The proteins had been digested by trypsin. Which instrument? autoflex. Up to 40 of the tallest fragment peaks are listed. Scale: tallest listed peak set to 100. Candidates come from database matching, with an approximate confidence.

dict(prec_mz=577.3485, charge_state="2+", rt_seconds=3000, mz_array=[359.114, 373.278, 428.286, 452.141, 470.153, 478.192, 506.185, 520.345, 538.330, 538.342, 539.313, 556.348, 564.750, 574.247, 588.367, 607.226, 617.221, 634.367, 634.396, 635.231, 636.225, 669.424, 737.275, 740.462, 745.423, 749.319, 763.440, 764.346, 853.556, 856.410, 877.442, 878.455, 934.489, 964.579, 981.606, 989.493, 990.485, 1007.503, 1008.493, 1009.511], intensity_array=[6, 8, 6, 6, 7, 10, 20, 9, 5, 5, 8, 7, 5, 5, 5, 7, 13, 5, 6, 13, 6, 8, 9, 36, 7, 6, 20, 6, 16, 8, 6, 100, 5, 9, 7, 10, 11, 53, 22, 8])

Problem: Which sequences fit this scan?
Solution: TAQIALQPALK
Match probability: 0.99

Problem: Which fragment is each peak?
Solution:
428.286  y4
539.313  y5-NH3
556.348  y5
669.424  y6
740.462  y7
853.556  y8
964.579  y9-NH3
981.606  y9

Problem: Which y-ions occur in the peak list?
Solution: y4, y5, y6, y7, y8 and y9.

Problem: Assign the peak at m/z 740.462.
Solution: m/z 740.462 = y7; the last 7 residues (ALQPALK), charge 1+.

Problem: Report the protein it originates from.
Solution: Superoxide dismutase [Mn], mitochondrial (SOD2, P04179), residues 79 to 89.

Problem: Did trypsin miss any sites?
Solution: None present.